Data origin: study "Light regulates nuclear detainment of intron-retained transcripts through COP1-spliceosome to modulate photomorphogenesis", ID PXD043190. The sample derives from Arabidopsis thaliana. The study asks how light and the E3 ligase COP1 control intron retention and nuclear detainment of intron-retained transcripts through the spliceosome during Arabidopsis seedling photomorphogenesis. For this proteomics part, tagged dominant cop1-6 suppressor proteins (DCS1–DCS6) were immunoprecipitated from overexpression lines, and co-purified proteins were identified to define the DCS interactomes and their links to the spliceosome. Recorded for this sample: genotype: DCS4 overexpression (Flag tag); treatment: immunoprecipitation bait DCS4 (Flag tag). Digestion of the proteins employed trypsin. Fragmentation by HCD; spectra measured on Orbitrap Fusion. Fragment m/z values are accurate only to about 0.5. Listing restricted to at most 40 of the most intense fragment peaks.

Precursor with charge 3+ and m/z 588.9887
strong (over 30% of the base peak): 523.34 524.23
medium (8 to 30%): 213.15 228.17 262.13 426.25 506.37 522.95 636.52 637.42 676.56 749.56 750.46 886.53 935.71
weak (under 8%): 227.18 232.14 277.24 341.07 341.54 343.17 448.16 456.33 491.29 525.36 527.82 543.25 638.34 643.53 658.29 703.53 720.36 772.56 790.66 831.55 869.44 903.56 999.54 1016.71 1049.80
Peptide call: LINLDFNWLIPGHGR
Conf.: confident, 99%
Modifications: none
Formula: C83H125N23O20
Precursor error: -1.6 ppm
Matched intensity: 65%
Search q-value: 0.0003
Neutral mass: 1763.944 Da
Order taken from the database: N3-F6, G12-H13, G14-R15
Fragment assignments: y5 523.34; y5 isotope 524.23; y6 636.52; y5 2+ 262.13; y7 749.56; y8 935.71; y5-NH3 506.37; y4 426.25; y7 isotope 750.46; y6 isotope 637.42; b8 1016.71; b8-NH3 999.54; b2 227.18; y9 1049.80; y2 232.14